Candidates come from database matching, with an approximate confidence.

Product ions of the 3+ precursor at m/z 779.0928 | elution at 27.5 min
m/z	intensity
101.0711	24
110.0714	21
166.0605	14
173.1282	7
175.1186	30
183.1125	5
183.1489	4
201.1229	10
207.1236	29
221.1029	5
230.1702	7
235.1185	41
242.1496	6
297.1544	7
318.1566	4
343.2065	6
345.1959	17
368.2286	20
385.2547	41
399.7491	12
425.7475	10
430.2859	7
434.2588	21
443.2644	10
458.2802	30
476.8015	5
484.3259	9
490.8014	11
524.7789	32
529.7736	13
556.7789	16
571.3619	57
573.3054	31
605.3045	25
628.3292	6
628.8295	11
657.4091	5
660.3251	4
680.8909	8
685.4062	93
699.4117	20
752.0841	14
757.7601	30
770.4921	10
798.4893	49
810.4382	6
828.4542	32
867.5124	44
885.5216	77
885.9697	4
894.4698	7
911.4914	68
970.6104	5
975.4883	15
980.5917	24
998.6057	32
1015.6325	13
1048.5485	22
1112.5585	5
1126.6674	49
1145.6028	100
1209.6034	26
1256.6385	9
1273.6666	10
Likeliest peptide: (+229.16)-DLLNLSLQPHM(+15.99)EQSVPLR
Confidence: secure
Mods: a TMT 6/10/11-plex tag on the N-terminus and oxidation on M11
Chemical formula: C99[13C]4H172N27[15N]O31S
Stretches of unproven order: Q13-S14, P16-L17
Peak identities: {"101.0711": "immonium Q", "110.0714": "immonium H", "173.1282": "internal LS-CO", "175.1186": "y1", "183.1125": "internal LS-H2O", "201.1229": "internal LS", "207.1236": "internal PH-CO", "230.1702": "tag ion", "235.1185": "internal PH", "242.1496": "internal LQ", "345.1959": "b1", "368.2286": "y3-NH3", "385.2547": "y3", "430.2859": "a2", "458.2802": "b2", "484.3259": "y4", "524.7789": "y9-CH4SO²⁺", "556.7789": "y9²⁺", "571.3619": "b3", "573.3054": "y10-CH4SO²⁺", "605.3045": "y10²⁺", "657.4091": "a4", "660.3251": "y11-H2O²⁺", "680.8909": "b10²⁺", "685.4062": "b4", "699.4117": "y6", "757.7601": "prec-CH4SO³⁺", "770.4921": "a5", "798.4893": "b5", "810.4382": "y7-H2O", "828.4542": "y7", "867.5124": "b6-H2O", "885.5216": "b6", "911.4914": "y8-CH4SO", "970.6104": "a7", "975.4883": "y8", "980.5917": "b7-H2O", "998.6057": "b7", "1048.5485": "y9-CH4SO", "1112.5585": "y9", "1126.6674": "b8", "1145.6028": "y10-CH4SO", "1209.6034": "y10", "1273.6666": "y11-CH4SO"}

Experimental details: Material from Gallus gallus was analysed. The sample: strain: specific-pathogen-free chicken; material: bursa of Fabricius; fraction: 8. Proteins were proteolysed with trypsin. Acquisition details: instrument Q Exactive Plus, fragmentation HCD.